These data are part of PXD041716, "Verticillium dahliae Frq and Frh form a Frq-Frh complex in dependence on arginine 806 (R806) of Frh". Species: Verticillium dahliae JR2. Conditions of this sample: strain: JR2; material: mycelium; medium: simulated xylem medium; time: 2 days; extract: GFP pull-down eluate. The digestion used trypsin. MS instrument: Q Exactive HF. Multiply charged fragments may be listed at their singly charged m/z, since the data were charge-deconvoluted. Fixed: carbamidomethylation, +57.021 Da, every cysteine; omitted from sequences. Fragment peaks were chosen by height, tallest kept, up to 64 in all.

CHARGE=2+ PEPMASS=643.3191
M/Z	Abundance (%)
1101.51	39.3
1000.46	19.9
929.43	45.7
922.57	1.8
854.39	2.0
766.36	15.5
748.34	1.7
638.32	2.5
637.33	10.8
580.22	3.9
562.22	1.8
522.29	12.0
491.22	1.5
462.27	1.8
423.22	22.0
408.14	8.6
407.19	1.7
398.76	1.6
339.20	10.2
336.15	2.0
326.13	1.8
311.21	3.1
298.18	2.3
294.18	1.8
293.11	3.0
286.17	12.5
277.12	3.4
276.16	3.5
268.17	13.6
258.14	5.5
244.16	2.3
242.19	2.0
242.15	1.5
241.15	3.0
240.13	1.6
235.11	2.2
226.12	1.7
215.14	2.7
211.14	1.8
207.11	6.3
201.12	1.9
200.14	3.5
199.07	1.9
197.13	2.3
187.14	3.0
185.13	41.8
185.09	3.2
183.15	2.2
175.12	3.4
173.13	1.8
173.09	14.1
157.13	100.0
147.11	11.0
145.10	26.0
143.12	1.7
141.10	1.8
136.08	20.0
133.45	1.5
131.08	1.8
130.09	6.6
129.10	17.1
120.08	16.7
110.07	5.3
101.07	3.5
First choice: AITAYEDVFEK
Reliability: 0.99
Elemental formula: C59H88N12O20
Calculated monoisotopic mass: 1284.6238 Da
Mass error: -0.1 ppm
Intensity explained: 85%
Bond coverage: 8 of 10
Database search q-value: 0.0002
Observed mass: 1284.624 Da
Matched peaks:
  120.08 imm(F)
  129.10 y1-H2O
  130.09 y1-NH3
  136.08 imm(Y)
  145.10 internal-TA-CO
  147.11 y1
  157.13 a2
  173.09 internal-TA
  185.13 b2
  187.14 internal-IT-CO
  197.13 internal-IT-H2O
  207.11 internal-AY-CO
  215.14 internal-IT
  235.11 internal-AY
  258.14 y2-H2O
  268.17 b3-H2O
  276.16 y2
  277.12 internal-FE
  286.17 b3
  293.11 internal-YE
  336.15 internal-TAY
  339.20 b4-H2O
  408.14 internal-YED
  423.22 y3
  522.29 y4
  748.34 y6-H2O
  766.36 y6
  929.43 y7
  1000.46 y8
  1101.51 y9